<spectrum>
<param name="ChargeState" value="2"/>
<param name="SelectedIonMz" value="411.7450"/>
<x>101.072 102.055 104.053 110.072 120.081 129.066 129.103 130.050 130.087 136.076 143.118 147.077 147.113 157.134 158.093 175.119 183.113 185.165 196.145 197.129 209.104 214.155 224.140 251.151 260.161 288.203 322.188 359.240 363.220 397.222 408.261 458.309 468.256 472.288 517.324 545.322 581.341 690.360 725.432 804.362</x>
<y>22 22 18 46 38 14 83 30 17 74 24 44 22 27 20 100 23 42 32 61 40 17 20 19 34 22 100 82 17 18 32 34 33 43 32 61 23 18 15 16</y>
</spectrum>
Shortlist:
1. QLIAHLQ | 50%
2. QIIAHIQ | 50%
Annotation (top candidate): 101.07 is a1; 110.07 is immonium H; 129.07 is y1-H2O; 130.05 is y1-NH3; 147.08 is y1; 214.16 is a2; 224.14 is b2-H2O; 260.16 is y2; 322.19 is internal IAH; 397.22 is y3; 408.26 is b4-H2O; 468.26 is y4; 545.32 is b5-H2O; 581.34 is y5

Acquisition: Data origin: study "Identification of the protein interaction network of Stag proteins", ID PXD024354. Biological source: Homo sapiens. Digestion enzyme: trypsin. The spectra were recorded on Q Exactive. The peak lists were processed by MaxQuant, which moves fragments of known charge to their 1+ m/z.